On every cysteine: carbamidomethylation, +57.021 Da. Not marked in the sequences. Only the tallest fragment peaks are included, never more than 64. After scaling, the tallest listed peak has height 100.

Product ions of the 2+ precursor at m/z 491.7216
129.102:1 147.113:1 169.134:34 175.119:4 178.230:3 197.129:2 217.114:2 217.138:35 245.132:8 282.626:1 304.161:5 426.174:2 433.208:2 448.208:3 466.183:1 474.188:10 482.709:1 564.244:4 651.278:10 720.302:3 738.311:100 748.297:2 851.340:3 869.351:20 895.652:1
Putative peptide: LMSSMEER [very strong]
PTMs: none
Mass error: +2.7 ppm
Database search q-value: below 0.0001
Protein: EMILIN-1 (Emilin1, Q99K41)
Observed mass: 981.429 Da
Stretches of unproven order: none
Peaks accounted for:
- y1, 175.119
- y2, 304.161
- y3, 433.208
- y4, 564.244
- y4 2+, 282.626
- y5, 651.278
- y6, 738.311
- y7, 869.351
- b2, 245.132
- y6-H2O, 720.302
- y7-H2O, 851.340
- y7-H2O 2+, 426.174
- a2, 217.138

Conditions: The sample originates from Mus musculus. The sample: strain: MIN6; material: small extracellular vesicles from beta cells. Digestion protease: trypsin. Recorded with HCD fragmentation (instrument: Orbitrap Fusion Lumos).